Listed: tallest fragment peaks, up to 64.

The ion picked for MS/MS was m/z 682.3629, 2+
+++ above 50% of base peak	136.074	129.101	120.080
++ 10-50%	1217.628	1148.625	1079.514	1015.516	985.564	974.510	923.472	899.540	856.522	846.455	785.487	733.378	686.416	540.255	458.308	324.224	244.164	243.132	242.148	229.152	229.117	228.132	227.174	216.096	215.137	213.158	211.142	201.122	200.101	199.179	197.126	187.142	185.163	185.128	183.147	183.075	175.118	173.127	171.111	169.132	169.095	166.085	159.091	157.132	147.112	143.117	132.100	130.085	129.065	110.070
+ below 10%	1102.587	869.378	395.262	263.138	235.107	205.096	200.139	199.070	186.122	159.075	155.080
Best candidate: TNYEAVLDVALR
Match probability: 0.99
Next best: -
Modifications: none
Elemental formula: C60H98N16O20
Calculated mass: 1362.7143 Da
Error: -2.3 ppm
Cleavage: one end was not made by the enzyme
Ions assigned:
mz,ion
136.074,immonium Y
175.118,y1
199.070,b2-NH3
216.096,b2
458.308,y4
686.416,y6
785.487,y7
856.522,y8
985.564,y9
1148.625,y10

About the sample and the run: Ex vivo fecal microbiota cultured with drugs; proteins trypsin-digested; label-free nanoLC-MS/MS on C18 tip column, 1 h gradient, Orbitrap Exploris 480, DDA top-15 HCD. Sample details: organism: human gut metagenome; material: feces (ex vivo cultured gut microbiota). Protein cleavage by trypsin. Fragmentation by HCD; spectra measured on Orbitrap Exploris 480.